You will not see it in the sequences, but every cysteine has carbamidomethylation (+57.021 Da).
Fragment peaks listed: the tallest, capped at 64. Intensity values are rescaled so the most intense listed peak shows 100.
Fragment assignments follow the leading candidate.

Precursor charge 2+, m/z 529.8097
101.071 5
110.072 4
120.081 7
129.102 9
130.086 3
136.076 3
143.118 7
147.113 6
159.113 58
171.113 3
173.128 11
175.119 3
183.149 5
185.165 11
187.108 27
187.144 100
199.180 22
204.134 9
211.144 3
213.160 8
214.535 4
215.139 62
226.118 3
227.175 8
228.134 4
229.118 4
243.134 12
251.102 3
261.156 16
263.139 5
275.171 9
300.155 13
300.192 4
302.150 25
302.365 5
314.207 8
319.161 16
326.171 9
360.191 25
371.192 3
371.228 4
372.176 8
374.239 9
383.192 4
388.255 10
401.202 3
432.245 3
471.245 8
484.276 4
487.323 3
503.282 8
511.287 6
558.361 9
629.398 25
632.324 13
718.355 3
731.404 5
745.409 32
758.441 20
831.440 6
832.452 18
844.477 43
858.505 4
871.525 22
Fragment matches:
  147.113 y1
  261.156 y2
  374.239 y3
  503.282 y4
  632.324 y5
  745.409 y6
  844.477 y7
  215.139 b2
  314.207 b3
  129.102 y1-H2O
  130.086 y1-NH3
  187.144 a2
  372.176 internal LEE
  471.245 internal VLEE
Interpretation: TLVLEEINK (99%)
Modified residues: none
Elemental formula: C47H83N11O16
Error: +2.8 ppm
Bonds covered: 7 of 8
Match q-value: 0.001
Measured neutral mass: 1057.605 Da
Residues the ladder does not order: T1-L2

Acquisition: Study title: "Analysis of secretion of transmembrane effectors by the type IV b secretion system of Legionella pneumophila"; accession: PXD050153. The sample is from Legionella pneumophila. The proteins underwent trypsin digestion. The instrument in this experiment was Q Exactive; ions were fragmented by HCD.